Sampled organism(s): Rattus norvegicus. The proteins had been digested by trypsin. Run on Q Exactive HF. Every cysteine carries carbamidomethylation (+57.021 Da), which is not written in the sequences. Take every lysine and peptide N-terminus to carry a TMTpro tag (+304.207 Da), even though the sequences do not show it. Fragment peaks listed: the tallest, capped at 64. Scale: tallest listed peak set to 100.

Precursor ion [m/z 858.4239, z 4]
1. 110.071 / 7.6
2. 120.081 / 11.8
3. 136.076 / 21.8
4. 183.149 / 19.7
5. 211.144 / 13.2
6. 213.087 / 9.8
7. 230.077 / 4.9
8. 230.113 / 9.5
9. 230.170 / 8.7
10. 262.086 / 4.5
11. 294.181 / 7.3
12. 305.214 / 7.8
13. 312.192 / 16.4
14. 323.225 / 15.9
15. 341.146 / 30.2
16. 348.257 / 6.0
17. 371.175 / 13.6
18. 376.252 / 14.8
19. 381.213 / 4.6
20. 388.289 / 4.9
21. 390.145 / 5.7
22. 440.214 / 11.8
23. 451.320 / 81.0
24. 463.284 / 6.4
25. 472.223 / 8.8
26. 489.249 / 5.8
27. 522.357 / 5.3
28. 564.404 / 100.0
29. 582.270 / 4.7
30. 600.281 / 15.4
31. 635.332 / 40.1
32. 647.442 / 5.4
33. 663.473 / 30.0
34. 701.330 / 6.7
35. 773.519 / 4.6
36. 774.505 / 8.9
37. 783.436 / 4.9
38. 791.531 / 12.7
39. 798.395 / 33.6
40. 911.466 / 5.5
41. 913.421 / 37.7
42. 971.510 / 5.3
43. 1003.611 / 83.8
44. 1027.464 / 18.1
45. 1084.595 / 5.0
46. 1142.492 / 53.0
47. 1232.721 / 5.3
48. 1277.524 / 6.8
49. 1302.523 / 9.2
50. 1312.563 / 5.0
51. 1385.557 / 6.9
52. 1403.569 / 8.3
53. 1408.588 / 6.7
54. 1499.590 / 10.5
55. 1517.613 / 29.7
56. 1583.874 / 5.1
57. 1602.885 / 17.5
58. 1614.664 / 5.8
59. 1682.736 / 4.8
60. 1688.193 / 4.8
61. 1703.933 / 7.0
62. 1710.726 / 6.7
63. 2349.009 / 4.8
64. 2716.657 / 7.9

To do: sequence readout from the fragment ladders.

Charge 4+ and m/z 858.4239 put the neutral mass of the precursor at 3429.666 Da.

Reading from the C-terminal end, the y series starts at water plus a proton (19.018):
y1 451.320: +432.302 = K(+304.21)
y2 564.404: +113.084 = L/I
y3 663.473: +99.069 = V
y4 791.531: +128.058 = Q
y6 1003.611: +212.080 = a gap consistent with D + P
y8 1232.721: +229.110 = a gap consistent with Q + T
y ion 1602.885: +370.164 = a gap, not read here
y ion 1703.933: +101.048 = T
Remaining mass between the last y ion and MH+: 1726.74 = a gap, not read here

The b series is read from the N-terminus and starts from a proton (1.007):
b1 376.252: +375.245 = A with the terminal +304.21
b2 463.284: +87.032 = S
b4 635.332: +172.048 = a gap consistent with D + G
b5 798.395: +163.063 = Y
b6 913.421: +115.026 = D
b7 1027.464: +114.043 = N
b8 1142.492: +115.028 = D
b9 1302.523: +160.031 = C(+57.02)
b10 1403.569: +101.046 = T
b11 1517.613: +114.044 = N
b12 1614.664: +97.051 = P

b 1614.664 plus y 1703.933 differs from the neutral mass plus two protons by 113.08 = L/I

Putting the steps together: AS[172.048 Da]YDNDCTNPLT[370.164 Da][229.110 Da][212.080 Da]QVLK. This is not a full sequence. Read L as L or I.

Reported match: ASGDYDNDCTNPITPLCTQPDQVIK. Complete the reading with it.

Gap 172.048 -> GD (172.048)
Gap 370.164 -> PLC[Carbamidomethyl] (370.167)
Gap 229.110 -> TQ (229.106)
Gap 212.080 -> PD (212.080)
Total: 3429.668 Da calculated, 3429.666 Da from the precursor.

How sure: almost certain
Peak identities: Imm-Y at 136.076 | int. PI-CO at 183.149 | int. PI at 211.144 | int. PD at 213.087 | int. DN at 230.077 | int. TQ at 230.113 | int. CT at 262.086 | int. PIT-H2O at 294.181 | whole tag at 305.214 | int. PIT at 312.192 | int. QPD at 341.146 | a(1) at 348.257 | int. PLC at 371.175 | b(1) at 376.252 | int. CTQ at 390.145 | int. PDQV at 440.214 | y(1) at 451.320 | b(2) at 463.284 | int. TPLC at 472.223 | y(2) at 564.404 | int. PLCTQ at 600.281 | b(4) at 635.332 | y(3) at 663.473 | y(4)-H2O at 773.519 | y(4)-NH3 at 774.505 | y(4) at 791.531 | b(5) at 798.395 | b(6) at 913.421 | y(6) at 1003.611 | b(7) at 1027.464 | b(8) at 1142.492 | y(8) at 1232.721 | b(9) at 1302.523 | b(10)-H2O at 1385.557 | b(10) at 1403.569 | b(11)-H2O at 1499.590 | b(11) at 1517.613 | y(11) at 1602.885 | b(12) at 1614.664 | y(12) at 1703.933 | b(13)-NH3 at 1710.726